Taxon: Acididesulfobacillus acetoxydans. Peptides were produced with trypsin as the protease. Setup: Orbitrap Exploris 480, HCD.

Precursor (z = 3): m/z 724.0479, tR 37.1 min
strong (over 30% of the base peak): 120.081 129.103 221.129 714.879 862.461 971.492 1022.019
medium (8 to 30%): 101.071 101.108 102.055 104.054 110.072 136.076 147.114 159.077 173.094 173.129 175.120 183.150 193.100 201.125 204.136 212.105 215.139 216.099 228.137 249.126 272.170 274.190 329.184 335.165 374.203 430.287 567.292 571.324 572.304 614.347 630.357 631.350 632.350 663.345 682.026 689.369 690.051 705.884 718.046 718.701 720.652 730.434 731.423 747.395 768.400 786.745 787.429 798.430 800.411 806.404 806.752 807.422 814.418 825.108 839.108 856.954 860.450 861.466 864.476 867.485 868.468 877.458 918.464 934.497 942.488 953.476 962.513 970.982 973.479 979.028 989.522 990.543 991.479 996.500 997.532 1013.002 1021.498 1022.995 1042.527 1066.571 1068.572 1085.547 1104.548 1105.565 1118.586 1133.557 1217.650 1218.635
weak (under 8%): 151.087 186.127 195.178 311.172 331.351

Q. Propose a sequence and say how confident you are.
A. KTGGLDFSFLLEDMRGQAGK (confidence 90%)

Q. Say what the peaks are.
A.
101.071 imm Q
101.108 a(1)
102.055 imm E
104.054 imm M
120.081 imm F
129.103 y(1)-H2O
147.114 y(1)
204.136 y(2)
216.099 internal TGG
228.137 internal GGL
329.184 internal TGGL
374.203 y(7)++
572.304 b(6)
718.046 prec-H2O+++
747.395 y(7)
806.404 b(8)
942.488 y(17)++
953.476 b(9)
970.982 y(18)++
971.492 y(18)++ iso1
991.479 y(9)
1013.002 y(19)-NH3++
1021.498 y(19)++
1066.571 b(10)
1104.548 y(10)
1217.650 y(11)

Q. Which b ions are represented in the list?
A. b6, b8, b9 and b10.

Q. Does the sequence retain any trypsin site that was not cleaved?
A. Missed sites: 2, after K1 and R15.

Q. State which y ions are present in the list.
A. y1, y2, y7, y9, y10, y11, y17, y18 and y19.